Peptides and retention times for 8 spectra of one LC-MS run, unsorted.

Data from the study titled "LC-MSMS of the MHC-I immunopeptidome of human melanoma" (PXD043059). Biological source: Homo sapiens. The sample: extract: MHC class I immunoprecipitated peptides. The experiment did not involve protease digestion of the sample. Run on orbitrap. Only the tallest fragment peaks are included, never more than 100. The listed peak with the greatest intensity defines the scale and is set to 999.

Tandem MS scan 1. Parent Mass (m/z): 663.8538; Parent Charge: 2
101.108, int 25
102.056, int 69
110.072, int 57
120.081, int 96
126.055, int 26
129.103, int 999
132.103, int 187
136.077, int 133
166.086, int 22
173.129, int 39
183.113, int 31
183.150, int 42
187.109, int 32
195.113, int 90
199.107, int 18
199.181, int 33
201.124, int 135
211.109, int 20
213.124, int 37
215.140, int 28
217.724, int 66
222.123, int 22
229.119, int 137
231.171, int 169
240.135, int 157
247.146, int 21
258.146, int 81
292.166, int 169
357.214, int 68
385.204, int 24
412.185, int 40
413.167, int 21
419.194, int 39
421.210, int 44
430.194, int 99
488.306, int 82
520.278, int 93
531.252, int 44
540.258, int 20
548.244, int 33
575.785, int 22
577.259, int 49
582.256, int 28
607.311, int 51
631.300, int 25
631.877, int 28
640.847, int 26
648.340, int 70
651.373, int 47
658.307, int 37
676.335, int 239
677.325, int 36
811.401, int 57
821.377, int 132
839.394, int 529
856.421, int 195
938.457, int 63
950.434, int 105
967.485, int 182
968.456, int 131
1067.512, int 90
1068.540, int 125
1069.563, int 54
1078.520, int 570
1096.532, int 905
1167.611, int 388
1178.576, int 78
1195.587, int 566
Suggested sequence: KEGDFVYKEVI
How sure: near certain
Peaks accounted for: y(1) (132.10), y(2) (231.17), y(4) (488.31), y(5) (651.37), y(9) (1069.56), b(2) (258.15), b(4) (430.19), b(5) (577.26), b(6) (676.34), b(7) (839.39), b(8) (967.49), b(9) (1096.53), b(10) (1195.59), b(2)-H2O (240.14), b(4)-H2O (412.19), b(4)-NH3 (413.17), b(6)-H2O (658.31), b(7)-H2O (821.38), b(9)-H2O (1078.52), b(9)-NH3²⁺ (540.26), b(10)-NH3 (1178.58), a(1) (101.11), a(6) (648.34), a(7) (811.40), a(9) (1068.54), a(10) (1167.61), int EV-CO (201.12), int EV-H2O (211.11), int EV (229.12), int FV (247.15), int YK (292.17), int KEV (357.21), int GDFV (419.19), int YKE (421.21), int VYKE (520.28), Imm-E (102.06), Imm-F (120.08), Imm-Y (136.08)
Elution time: 61.4 minutes

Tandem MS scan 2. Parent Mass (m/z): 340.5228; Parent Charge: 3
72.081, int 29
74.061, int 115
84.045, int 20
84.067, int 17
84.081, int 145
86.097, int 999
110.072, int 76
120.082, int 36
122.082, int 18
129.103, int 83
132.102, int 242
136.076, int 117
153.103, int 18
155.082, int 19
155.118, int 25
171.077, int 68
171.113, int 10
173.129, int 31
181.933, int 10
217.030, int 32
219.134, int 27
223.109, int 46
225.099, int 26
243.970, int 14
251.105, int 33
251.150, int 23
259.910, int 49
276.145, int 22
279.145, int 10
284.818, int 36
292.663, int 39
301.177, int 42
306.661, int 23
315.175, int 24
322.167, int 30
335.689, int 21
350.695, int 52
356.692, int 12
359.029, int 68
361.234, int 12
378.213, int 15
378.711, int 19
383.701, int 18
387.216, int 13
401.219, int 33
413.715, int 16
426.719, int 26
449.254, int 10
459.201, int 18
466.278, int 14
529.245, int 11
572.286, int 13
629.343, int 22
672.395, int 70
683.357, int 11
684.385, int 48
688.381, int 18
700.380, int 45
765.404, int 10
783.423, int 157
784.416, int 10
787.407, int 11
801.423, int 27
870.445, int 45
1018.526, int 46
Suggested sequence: KLHSYATSI
How sure: near certain
Peaks accounted for: y(1) (132.10), y(2) (219.13), b(4) (466.28), b(5) (629.34), b(5)²⁺ (315.18), b(6) (700.38), b(6)²⁺ (350.70), b(7) (801.42), b(7)²⁺ (401.22), b(3)-H2O (361.23), b(4)-NH3 (449.25), b(5)-NH3²⁺ (306.66), b(6)-NH3 (683.36), b(7)-H2O (783.42), b(8)-H2O (870.45), int SY-CO (223.11), int HS (225.10), int SY (251.11), int LH (251.15), int HSYA (459.20), Imm-T (74.06), Imm-K-NH3 (84.08), Imm-L/I (86.10), Imm-H (110.07), Imm-Y (136.08)
Elution time: 37.1 minutes

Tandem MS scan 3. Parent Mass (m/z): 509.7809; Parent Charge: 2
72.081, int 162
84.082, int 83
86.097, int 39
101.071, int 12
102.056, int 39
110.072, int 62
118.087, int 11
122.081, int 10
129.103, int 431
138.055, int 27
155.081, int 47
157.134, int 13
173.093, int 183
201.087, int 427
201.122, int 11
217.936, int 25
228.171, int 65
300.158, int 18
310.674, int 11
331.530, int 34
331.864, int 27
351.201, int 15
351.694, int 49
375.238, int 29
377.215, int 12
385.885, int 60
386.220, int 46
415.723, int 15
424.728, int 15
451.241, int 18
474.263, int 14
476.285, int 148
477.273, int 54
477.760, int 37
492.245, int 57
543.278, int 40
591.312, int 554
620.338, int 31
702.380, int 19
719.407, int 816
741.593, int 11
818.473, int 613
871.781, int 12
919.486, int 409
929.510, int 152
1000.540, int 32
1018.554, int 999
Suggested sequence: AEVKDTTRV
How sure: near certain
Peaks accounted for: y(1) (118.09), y(3) (375.24), y(4) (476.29), y(5) (591.31), y(6) (719.41), y(7) (818.47), y(8)²⁺ (474.26), b(2) (201.09), b(3) (300.16), b(5) (543.28), b(8)²⁺ (451.24), y(6)-NH3 (702.38), y(6)-H2O²⁺ (351.20), y(6)-NH3²⁺ (351.69), y(8)-H2O (929.51), a(2) (173.09), precursor (1018.55), int VK (228.17), Imm-V (72.08), Imm-K-NH3 (84.08), Imm-E (102.06)
Elution time: 22.1 minutes

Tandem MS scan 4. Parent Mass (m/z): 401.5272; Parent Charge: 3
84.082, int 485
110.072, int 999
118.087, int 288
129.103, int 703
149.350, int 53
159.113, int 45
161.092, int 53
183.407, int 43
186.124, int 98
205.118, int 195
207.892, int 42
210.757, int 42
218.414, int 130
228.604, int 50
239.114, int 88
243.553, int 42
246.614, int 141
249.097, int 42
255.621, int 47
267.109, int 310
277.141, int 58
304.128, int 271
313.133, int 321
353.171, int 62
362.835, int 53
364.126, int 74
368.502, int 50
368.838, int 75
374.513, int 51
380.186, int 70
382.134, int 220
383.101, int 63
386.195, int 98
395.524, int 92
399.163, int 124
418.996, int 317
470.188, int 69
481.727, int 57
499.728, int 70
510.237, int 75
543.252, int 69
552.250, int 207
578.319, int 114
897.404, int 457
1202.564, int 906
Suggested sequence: HEDKDSGKTSV
How sure: near certain
Peaks accounted for: y(1) (118.09), y(2) (205.12), y(6) (578.32), b(2) (267.11), b(3) (382.13), b(4) (510.24), b(4)²⁺ (255.62), b(5)²⁺ (313.13), b(8) (897.40), b(9)²⁺ (499.73), b(10)²⁺ (543.25), b(2)-H2O (249.10), b(3)-H2O (364.13), b(4)-H2O²⁺ (246.61), b(5)-H2O²⁺ (304.13), a(2) (239.11), precursor-H2O³⁺ (395.52), precursor (1202.56), int GK (186.12), Imm-K-NH3 (84.08), Imm-H (110.07)
Elution time: 6.6 minutes

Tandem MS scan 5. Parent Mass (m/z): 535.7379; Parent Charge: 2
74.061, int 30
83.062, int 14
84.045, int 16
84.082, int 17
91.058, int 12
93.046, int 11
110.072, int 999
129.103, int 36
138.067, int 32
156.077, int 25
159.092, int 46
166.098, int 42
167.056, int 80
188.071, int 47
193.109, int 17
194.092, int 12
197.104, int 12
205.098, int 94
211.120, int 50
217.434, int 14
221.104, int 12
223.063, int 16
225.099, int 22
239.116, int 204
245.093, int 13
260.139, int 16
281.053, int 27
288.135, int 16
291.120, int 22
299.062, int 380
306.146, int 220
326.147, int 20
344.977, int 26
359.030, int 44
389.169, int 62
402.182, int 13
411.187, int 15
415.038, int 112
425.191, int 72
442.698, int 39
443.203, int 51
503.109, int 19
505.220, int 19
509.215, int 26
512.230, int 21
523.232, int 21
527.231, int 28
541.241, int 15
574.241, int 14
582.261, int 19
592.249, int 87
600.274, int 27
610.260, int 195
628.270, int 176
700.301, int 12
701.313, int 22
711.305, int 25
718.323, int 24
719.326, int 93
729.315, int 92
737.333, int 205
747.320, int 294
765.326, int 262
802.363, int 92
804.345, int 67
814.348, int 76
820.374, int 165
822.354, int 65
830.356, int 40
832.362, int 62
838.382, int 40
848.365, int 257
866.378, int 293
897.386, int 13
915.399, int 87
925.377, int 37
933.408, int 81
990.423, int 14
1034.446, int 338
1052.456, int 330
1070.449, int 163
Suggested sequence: HTNSTSHTW
How sure: near certain
Peaks accounted for: y(1) (205.10), y(2) (306.15), y(3) (443.20), y(6) (718.32), y(7) (832.36), y(8) (933.41), b(2) (239.12), b(5) (541.24), b(6) (628.27), b(7) (765.33), b(8) (866.38), y(2)-H2O (288.14), y(3)-H2O (425.19), y(4)-H2O (512.23), y(6)-H2O (700.30), y(7)-H2O (814.35), y(8)-H2O (915.40), b(2)-H2O (221.10), b(5)-H2O (523.23), b(6)-H2O (610.26), b(7)-H2O (747.32), b(8)-H2O (848.37), a(2) (211.12), a(6) (600.27), a(7) (737.33), a(8) (838.38), precursor-NH3²⁺ (527.23), int SH-CO (197.10), int SH (225.10), int TSH (326.15), Imm-T (74.06), Imm-H (110.07), Imm-W (159.09)
Elution time: 20.4 minutes

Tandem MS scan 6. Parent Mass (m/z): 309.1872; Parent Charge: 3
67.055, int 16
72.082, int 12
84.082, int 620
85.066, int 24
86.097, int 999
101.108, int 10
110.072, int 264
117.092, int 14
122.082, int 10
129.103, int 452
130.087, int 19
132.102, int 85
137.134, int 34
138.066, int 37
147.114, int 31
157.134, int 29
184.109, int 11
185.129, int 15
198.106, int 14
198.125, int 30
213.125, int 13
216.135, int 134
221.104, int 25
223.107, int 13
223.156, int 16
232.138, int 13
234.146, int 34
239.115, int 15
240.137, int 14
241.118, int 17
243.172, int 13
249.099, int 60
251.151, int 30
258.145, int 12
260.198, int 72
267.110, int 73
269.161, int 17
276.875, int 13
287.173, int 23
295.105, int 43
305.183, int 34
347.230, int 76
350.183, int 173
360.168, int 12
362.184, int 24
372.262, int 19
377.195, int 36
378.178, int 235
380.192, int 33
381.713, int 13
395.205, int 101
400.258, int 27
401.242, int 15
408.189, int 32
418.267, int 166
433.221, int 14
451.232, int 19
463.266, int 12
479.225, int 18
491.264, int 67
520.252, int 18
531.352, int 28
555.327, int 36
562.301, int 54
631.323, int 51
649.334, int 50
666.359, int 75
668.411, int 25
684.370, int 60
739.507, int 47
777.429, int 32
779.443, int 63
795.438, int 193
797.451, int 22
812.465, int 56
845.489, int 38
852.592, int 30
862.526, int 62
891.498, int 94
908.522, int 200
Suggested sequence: KEHLASKI
How sure: near certain
Peaks accounted for: y(1) (132.10), y(2) (260.20), y(3) (347.23), y(4) (418.27), y(5) (531.35), y(6) (668.41), y(7) (797.45), b(2) (258.15), b(3) (395.21), b(3)²⁺ (198.11), b(6) (666.36), y(2)-NH3 (243.17), y(4)-H2O (400.26), y(4)-NH3 (401.24), y(7)-H2O (779.44), b(2)-H2O (240.14), b(2)-NH3 (241.12), b(3)-H2O (377.20), b(3)-NH3 (378.18), b(4)-NH3 (491.26), b(5)-NH3 (562.30), b(6)-NH3 (649.33), b(7)-NH3 (777.43), a(1) (101.11), int LA-CO (157.13), int LA (185.13), int SK-H2O (198.13), int SK (216.14), int HL-CO (223.16), int EH-CO (239.12), int EH-H2O (249.10), int HL (251.15), int EH (267.11), int ASK-H2O (269.16), int ASK (287.17), int EHL-H2O (362.18), int EHL (380.19), int EHLA (451.23), Imm-K-NH3 (84.08), Imm-L/I (86.10), Imm-H (110.07)
Elution time: 19.9 minutes

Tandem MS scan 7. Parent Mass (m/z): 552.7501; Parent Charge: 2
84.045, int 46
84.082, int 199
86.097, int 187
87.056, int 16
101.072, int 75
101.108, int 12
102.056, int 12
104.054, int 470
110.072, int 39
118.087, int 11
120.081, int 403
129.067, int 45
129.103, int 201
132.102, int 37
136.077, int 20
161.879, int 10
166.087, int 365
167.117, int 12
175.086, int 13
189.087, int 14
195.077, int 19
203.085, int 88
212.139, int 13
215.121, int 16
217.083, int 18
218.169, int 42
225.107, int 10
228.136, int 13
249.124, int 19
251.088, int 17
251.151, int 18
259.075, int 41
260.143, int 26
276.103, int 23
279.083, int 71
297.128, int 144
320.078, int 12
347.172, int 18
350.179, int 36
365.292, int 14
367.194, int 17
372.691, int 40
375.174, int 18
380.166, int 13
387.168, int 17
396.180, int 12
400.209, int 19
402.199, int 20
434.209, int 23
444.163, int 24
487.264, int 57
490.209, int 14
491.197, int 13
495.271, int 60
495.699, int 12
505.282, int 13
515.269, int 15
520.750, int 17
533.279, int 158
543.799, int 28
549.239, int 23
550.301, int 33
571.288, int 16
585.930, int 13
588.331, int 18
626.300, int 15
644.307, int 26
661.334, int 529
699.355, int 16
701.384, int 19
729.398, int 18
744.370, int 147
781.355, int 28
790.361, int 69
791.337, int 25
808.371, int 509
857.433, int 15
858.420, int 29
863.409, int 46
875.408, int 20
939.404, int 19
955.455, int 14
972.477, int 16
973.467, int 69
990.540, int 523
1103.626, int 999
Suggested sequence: KMSSVQM[Oxidation]MF
How sure: near certain
Peaks accounted for: y(1) (166.09), y(2) (297.13), y(3) (444.16), b(2) (260.14), b(3) (347.17), b(4) (434.21), b(5) (533.28), b(6) (661.33), b(7) (808.37), b(8) (939.40), y(3)-CH4SO (380.17), y(7)-CH4SO (781.36), b(5)-H2O (515.27), b(6)-NH3 (644.31), b(7)-CH4SO (744.37), b(7)-H2O (790.36), b(7)-NH3 (791.34), b(7)-NH3²⁺ (396.18), b(8)-CH4SO (875.41), a(1) (101.11), a(5) (505.28), precursor-CH4SO²⁺ (520.75), int VQ (228.14), int M[Oxidation]M-CO (251.09), int QM[Oxidation] (276.10), int M[Oxidation]M (279.08), int SSVQ (402.20), Imm-Q-NH3 (84.05), Imm-K-NH3 (84.08), Imm-Q (101.07), Imm-M (104.05), Imm-F (120.08)
Elution time: 60.7 minutes

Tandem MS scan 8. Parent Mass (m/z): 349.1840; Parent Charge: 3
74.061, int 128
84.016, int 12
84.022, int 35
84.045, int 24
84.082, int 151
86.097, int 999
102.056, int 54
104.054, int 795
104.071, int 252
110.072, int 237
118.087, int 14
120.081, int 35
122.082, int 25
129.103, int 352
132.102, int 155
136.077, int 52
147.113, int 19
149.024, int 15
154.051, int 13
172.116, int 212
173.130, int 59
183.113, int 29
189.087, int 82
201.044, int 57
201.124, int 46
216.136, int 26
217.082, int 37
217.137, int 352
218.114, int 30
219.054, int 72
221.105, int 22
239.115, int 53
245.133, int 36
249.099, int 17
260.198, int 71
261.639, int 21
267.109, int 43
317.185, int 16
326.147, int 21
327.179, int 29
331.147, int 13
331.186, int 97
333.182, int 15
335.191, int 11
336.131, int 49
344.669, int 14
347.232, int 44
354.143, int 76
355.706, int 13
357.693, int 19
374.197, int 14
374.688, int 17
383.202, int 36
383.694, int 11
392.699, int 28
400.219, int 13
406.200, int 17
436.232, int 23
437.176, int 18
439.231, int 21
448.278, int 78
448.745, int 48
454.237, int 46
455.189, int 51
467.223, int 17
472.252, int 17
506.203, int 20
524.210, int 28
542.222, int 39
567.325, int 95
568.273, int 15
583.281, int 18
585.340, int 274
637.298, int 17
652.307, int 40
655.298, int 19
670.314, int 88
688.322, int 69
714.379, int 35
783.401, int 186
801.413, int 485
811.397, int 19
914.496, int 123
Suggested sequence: MLSEHTSKL
How sure: near certain
Peaks accounted for: y(1) (132.10), y(2) (260.20), y(3) (347.23), y(4) (448.28), y(5) (585.34), y(6) (714.38), y(6)²⁺ (357.69), y(7) (801.41), y(8) (914.50), b(2) (245.13), y(5)-H2O (567.33), y(7)-H2O (783.40), y(7)-NH3²⁺ (392.70), y(8)-H2O²⁺ (448.75), a(2) (217.14), int LS-CO (173.13), int LS-H2O (183.11), int TS (189.09), int LS (201.12), int SK (216.14), int SE (217.08), int HT-H2O (221.11), int HT (239.12), int EH-H2O (249.10), int EH (267.11), int TSK (317.19), int HTS (326.15), int SEH-H2O (336.13), int SEH (354.14), int SEHT (455.19), int LSEH (467.22), Imm-T (74.06), Imm-E-H2O (84.05), Imm-K-NH3 (84.08), Imm-L/I (86.10), Imm-E (102.06), Imm-M (104.05), Imm-H (110.07)
Elution time: 33.2 minutes